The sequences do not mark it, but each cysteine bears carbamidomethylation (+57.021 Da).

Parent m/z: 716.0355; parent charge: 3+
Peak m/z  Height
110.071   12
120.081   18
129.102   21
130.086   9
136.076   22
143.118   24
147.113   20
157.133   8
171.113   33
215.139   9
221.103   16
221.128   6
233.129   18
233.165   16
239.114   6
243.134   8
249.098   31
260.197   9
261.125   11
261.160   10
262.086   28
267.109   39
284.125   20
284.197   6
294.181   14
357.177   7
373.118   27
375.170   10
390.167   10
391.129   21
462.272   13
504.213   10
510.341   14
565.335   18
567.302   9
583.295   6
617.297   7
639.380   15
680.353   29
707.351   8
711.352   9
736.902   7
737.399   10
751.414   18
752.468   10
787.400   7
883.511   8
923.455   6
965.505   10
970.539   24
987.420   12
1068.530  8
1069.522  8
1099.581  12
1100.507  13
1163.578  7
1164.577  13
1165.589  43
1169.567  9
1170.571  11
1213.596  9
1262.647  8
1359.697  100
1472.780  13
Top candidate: VAIENM(ox)LPYESMLEHILK (99%)
Chemical formula: C96H156N22O29S2 | Error: -0.2 ppm | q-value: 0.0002 | Protein match: ATP synthase gamma chain (atpG, A0A2D3NBW6) | Location: 37-54 | Taxon: Prevotella intermedia | Peptide ends: one end was not made by the enzyme | Residues whose order the peaks leave open: V1-A2, E4-M6, H15-I16
Fragment assignments: 147.113 = y1; 260.197 = y2; 510.341 = y4; 639.380 = y5; 752.468 = y6; 883.511 = y7; 970.539 = y8; 1099.581 = y9; 1262.647 = y10; 1359.697 = y11; 680.353 = y11²⁺; 1472.780 = y12; 736.902 = y12²⁺; 171.113 = b2; 284.197 = b3; 787.400 = b7; 129.102 = y1-H2O; 130.086 = y1-NH3; 143.118 = a2; 357.177 = int(IEN); 373.118 = int(ENM(ox)-H2O); 375.170 = int(NM(ox)L); 390.167 = int(PYE); 391.129 = int(ENM(ox)); 504.213 = int(IENM(ox)); 110.071 = H immonium; 136.076 = Y immonium; 737.399 = y12²⁺ iso1

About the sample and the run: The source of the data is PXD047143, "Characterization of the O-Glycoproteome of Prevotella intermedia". The sample analysed here came from Prevotella intermedia ATCC 25611 = DSM 20706. Prevotella intermedia was fractionated into membrane, soluble, detergent-extracted inner membrane and outer membrane vesicle samples to characterise its O-glycoproteome. Some membrane and vesicle samples were partially deglycosylated with trifluoromethanesulfonic acid. Proteins were separated by SDS-PAGE into 12 gel segments, digested and analysed by LC-MS/MS. The sample: strain: ATCC 25611. Protease: trypsin. The peptides were measured on Orbitrap Fusion Lumos.